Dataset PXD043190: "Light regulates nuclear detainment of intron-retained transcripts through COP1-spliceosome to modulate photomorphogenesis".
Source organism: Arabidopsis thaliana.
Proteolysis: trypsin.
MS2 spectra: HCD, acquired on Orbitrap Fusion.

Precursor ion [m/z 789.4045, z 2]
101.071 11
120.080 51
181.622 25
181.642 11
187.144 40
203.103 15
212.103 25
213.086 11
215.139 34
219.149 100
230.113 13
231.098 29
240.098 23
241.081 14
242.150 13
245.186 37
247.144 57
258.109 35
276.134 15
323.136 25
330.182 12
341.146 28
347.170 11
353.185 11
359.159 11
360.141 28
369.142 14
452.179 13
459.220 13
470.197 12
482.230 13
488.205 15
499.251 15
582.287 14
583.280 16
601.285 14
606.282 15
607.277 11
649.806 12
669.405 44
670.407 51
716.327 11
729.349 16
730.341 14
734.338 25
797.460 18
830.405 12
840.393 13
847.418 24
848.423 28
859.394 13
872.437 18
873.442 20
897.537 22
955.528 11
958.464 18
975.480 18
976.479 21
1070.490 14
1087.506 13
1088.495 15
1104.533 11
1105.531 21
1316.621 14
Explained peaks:
m/z 101.071: Imm-Q
m/z 120.080: Imm-F
m/z 219.149: a2
m/z 245.186: y2
m/z 247.144: b2
m/z 330.182: b3-H2O
m/z 341.146: internal EQT-H2O
m/z 359.159: internal EQT
m/z 360.141: internal TEE
m/z 459.220: b4-H2O
m/z 499.251: internal EQLQ
m/z 606.282: b5
m/z 716.327: b6-H2O
m/z 734.338: b6
m/z 830.405: b7-NH3
m/z 847.418: b7
m/z 955.528: y8-NH3
m/z 958.464: b8-NH3
m/z 975.480: b8
m/z 976.479: b8 iso1
m/z 1087.506: b9-NH3
m/z 1104.533: b9
m/z 1316.621: b11-NH3
Best hit: FVTEEQLQEQTLI (confidence 99%)
Modifications: none | Chemical formula: C70H112N16O25 | Theoretical neutral mass: 1576.7985 Da | Mass error: -2.5 ppm | Share of listed intensity explained: 41% | Bonds covered: 7 of 12 | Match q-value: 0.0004 | Observed mass: 1576.794 Da | Peptide ends: one end was not made by the enzyme | Residues whose order the peaks leave open: F1-V2, T3-E5, Q10-T11